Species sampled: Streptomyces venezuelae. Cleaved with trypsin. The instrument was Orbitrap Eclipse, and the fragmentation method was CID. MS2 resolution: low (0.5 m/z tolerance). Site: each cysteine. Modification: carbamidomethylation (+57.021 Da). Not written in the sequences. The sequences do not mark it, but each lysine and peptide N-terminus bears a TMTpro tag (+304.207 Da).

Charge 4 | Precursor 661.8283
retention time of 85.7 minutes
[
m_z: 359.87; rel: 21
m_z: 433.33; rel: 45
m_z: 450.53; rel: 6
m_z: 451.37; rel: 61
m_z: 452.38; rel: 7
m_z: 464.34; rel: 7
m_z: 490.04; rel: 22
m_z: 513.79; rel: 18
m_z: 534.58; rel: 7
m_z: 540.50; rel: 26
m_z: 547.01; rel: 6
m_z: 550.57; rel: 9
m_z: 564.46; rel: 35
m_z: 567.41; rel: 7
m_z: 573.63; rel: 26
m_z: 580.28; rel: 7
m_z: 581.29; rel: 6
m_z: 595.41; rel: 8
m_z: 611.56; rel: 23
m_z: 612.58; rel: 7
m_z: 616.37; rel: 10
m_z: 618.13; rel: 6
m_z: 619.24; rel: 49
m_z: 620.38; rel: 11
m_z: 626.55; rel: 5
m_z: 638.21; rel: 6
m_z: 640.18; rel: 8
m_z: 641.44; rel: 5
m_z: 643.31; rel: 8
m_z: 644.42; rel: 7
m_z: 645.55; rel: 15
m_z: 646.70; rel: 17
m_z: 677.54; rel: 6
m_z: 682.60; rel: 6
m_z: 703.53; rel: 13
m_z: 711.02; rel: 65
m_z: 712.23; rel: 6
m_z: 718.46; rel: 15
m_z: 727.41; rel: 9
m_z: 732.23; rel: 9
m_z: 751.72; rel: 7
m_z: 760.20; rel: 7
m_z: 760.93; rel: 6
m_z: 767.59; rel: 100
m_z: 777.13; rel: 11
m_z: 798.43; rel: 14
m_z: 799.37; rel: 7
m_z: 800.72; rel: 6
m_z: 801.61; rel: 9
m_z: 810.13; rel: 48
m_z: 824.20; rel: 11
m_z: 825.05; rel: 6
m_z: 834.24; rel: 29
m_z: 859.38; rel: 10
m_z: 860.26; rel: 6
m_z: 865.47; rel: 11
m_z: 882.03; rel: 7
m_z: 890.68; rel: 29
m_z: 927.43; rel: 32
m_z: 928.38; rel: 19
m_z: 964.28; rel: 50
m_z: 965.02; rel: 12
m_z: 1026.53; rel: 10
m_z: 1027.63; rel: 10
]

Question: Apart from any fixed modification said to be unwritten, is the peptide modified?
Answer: Yes, it carries oxidation on M5 and oxidation on M16.

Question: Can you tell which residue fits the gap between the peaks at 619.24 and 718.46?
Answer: Observed difference: 99.22. Matching residue: valine (V). Residue mass: 99.07.

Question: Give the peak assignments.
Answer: 451.37 is y3 +FER; 580.28 is y4 +E; 727.41 is y5 +M(ox); 798.43 is y6 +A; 927.43 is y7 +E; 464.34 is y7++; 1026.53 is y8 +V; 513.79 is y8++; 777.13 is y13++; 834.24 is y14++ +N; 890.68 is y15++ +L; 964.28 is y16++ +M(ox); 619.24 is b3 +GQE; 718.46 is b4 +V; 865.47 is b5 +M(ox); 810.13 is b12++; 859.38 is b13++ +V; 433.33 is b5++ or y3-H2O; 611.56 is y10-H2O++ or b8++; 703.53 is b10++ or y12-H2O++; 452.38 is y3 iso1; 799.37 is y6 iso1; 928.38 is y7 iso1

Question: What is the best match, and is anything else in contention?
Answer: GQEVM(ox)LNEALNVVEAM(ox)EFER
Match confidence: 99%

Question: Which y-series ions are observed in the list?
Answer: y3, y4, y5, y6, y7, y8, y13, y14, y15 and y16.